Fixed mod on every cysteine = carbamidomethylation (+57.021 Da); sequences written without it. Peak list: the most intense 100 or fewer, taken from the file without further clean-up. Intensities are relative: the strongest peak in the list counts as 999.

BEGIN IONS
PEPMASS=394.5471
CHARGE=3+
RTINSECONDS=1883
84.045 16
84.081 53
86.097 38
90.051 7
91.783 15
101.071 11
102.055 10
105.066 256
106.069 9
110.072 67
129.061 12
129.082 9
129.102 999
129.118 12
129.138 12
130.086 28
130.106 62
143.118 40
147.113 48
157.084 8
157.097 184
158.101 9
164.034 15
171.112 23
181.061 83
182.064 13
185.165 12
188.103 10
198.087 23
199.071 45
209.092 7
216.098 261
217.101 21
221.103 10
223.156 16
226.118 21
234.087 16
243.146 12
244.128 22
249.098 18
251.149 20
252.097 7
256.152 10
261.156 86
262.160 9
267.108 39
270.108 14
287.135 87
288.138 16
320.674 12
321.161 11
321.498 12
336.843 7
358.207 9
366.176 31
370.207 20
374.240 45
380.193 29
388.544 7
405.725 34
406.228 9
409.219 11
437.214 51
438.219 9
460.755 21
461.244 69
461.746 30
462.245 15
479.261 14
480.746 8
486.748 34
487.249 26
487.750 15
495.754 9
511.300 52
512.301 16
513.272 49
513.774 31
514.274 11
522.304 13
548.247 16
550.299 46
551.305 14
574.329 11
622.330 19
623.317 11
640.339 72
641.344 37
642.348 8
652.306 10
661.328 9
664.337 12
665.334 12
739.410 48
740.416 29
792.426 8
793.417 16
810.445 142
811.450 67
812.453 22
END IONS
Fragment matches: 147.113 is y1; 261.156 is y2; 374.240 is y3; 511.300 is y4; 256.152 is y4++; 640.339 is y5; 320.674 is y5++; 739.410 is y6; 370.207 is y6++; 810.445 is y7; 405.725 is y7++; 513.272 is y9++; 157.097 is b2; 244.128 is b3; 461.244 is b9++; 130.086 is y1-NH3; 243.146 is y2-H2O; 622.330 is y5-H2O; 623.317 is y5-NH3; 793.417 is y7-NH3; 460.755 is y8-H2O++; 226.118 is b3-H2O; 129.102 is a2; 388.544 is parent-H2O+++; 143.118 is internal-AV-CO; 171.112 is internal-AV; 188.103 is internal-SQ-CO; 198.087 is internal-SQ-H2O; 216.098 is internal-SQ; 223.156 is internal-HI-CO; 249.098 is internal-EH-H2O; 251.149 is internal-HI; 267.108 is internal-EH; 287.135 is internal-SQA; 366.176 is internal-VEH; 380.193 is internal-EHI; 437.214 is internal-AVEH; 479.261 is internal-VEHI; 84.045 is immonium E-H2O; 84.081 is immonium K-NH3; 86.097 is immonium L/I; 101.071 is immonium Q; 102.055 is immonium E; 110.072 is immonium H; 158.101 is b2 13C; 217.101 is internal-SQ 13C; 262.160 is y2 13C; 288.138 is internal-SQA 13C; 406.228 is y7++ 13C; 438.219 is internal-AVEH 13C; 461.746 is b9++ 13C; 462.245 is b9++ 13C2; 512.301 is y4 13C; 513.774 is y9++ 13C; 514.274 is y9++ 13C2; 641.344 is y5 13C; 642.348 is y5 13C2; 740.416 is y6 13C; 811.450 is y7 13C; 812.453 is y7 13C2
Ranking: {"GVSQAVEHINK": "confident"}
Calculated monoisotopic mass: 1180.6200 Da | Order taken from the database: G1-V2

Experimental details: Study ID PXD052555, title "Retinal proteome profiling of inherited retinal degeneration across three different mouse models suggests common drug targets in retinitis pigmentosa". The origin of the sample is Mus musculus. Sample details: material: retina; genotype: wild type; health: healthy; time: postnatal day 38; setting: dark rearing to postnatal day 28, then cyclic light rearing for 9 days; sex: female. The peptides come from proteins digested with trypsin. The peptide ions were fragmented by HCD; the mass spectrometer was Q Exactive.